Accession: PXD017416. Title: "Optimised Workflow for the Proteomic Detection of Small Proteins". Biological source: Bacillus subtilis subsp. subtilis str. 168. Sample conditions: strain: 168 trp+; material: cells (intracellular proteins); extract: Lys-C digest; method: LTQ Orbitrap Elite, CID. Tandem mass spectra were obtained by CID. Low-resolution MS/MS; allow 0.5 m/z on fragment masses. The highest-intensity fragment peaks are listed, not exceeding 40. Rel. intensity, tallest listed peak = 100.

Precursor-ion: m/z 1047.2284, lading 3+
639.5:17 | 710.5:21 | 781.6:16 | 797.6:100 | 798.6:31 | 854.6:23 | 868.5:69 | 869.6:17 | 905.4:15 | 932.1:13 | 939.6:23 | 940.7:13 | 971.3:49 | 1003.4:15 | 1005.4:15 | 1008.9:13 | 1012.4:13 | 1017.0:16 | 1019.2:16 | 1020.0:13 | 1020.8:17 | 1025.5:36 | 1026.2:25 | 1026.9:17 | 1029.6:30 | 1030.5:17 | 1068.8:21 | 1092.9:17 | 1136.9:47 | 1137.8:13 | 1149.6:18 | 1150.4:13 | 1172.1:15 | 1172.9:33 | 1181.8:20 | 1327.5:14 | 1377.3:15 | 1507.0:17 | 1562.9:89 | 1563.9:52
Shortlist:
1. IGM[+15.9949]TQVFAENGD[+57.0215]LIPVTVIEAAPNVVLQK: 15%
2. [+57.0215]-IGM[+15.9949]TQVFAENGDLIPVTVIEAAPNVVLQK: 10%
3. IGM[+15.9949]TQVFAE[+57.0215]NGDLIPVTVIEAAPNVVLQK: 5%
Positional isomers that this scan does not fully resolve.
Neutral mass: 3138.663 Da
Marked peaks (top candidate):
639.5:17 [?] | 710.5:21 [?] | 781.6:16 [?] | 797.6:100 [y7] | 798.6:31 [y7 13C] | 854.6:23 [?] | 868.5:69 [y8] | 869.6:17 [y8 13C] | 905.4:15 [?] | 932.1:13 [?] | 939.6:23 [y9] | 940.7:13 [y9 13C] | 971.3:49 [b18-H2O++] | 1003.4:15 [?] | 1005.4:15 [?] | 1008.9:13 [?] | 1012.4:13 [?] | 1017.0:16 [y19++] | 1019.2:16 [?] | 1020.0:13 [?] | 1020.8:17 [?] | 1025.5:36 [?] | 1026.2:25 [?] | 1026.9:17 [?] | 1029.6:30 [?] | 1030.5:17 [?] | 1068.8:21 [y10] | 1092.9:17 [?] | 1136.9:47 [b21++] | 1137.8:13 [?] | 1149.6:18 [?] | 1150.4:13 [?] | 1172.1:15 [b22++] | 1172.9:33 [?] | 1181.8:20 [y11] | 1327.5:14 [b25++] | 1377.3:15 [?] | 1507.0:17 [?] | 1562.9:89 [b14] | 1563.9:52 [b14 13C]